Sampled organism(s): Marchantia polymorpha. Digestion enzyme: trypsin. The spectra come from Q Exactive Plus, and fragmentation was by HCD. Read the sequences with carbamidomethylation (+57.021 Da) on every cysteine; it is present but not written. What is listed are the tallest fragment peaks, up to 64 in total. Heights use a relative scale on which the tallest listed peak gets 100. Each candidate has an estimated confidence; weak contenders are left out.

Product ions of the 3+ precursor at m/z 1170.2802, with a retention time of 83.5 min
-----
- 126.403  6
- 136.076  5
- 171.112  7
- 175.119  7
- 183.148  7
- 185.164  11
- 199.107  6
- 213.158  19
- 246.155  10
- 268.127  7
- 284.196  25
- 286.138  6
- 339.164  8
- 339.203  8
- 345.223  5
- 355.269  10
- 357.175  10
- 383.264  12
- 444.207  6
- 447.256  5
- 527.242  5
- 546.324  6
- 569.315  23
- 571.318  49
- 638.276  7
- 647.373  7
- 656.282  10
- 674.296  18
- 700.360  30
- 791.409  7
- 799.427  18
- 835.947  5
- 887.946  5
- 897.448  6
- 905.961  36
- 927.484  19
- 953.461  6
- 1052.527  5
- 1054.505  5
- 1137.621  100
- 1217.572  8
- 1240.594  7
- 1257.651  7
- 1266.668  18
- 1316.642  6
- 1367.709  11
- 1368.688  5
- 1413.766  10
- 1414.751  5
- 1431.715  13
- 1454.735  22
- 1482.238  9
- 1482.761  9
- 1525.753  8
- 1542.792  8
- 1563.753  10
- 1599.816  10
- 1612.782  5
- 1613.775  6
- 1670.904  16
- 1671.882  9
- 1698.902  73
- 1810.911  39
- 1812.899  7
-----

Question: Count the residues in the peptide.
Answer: Residue count: 33.

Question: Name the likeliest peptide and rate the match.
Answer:
1. LVAVYTPIREDGVEGVPTSASTEPIQVEPEVAR (99%)

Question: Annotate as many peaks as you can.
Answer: {"175.119": "y1", "246.155": "y2", "345.223": "y3", "571.318": "y5", "700.360": "y6", "799.427": "y7", "927.484": "y8", "1137.621": "y10", "569.315": "y10^2", "1266.668": "y11", "1367.709": "y12", "1454.735": "y13", "1810.911": "y17", "905.961": "y17^2", "1431.715": "y27^2", "1482.238": "y28^2", "213.158": "b2", "284.196": "b3", "383.264": "b4", "546.324": "b5", "647.373": "b6", "1413.766": "b13", "1698.902": "b16", "897.448": "y17-NH3^2", "791.409": "b15-H2O^2", "185.164": "a2", "355.269": "a4", "1670.904": "a16", "171.112": "int. VA", "199.107": "int. TP", "268.127": "int. GVE-H2O", "286.138": "int. GVE", "339.164": "int. QVE-H2O", "339.203": "int. PIQ", "357.175": "int. QVE", "444.207": "int. PTSAS", "136.076": "Y immonium"}

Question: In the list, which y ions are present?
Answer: y1, y2, y3, y5, y6, y7, y8, y10, y11, y12, y13, y17, y27 and y28.

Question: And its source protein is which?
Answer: Ig-like domain-containing protein (MARPO_0023s0068, A0A2R6XCJ3), residues 1725 to 1757.

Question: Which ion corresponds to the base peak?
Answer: m/z 1137.621 is y10: the last 10 residues (PIQVEPEVAR), charge 1+.

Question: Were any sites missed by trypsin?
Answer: Count: 1. Location: after R9.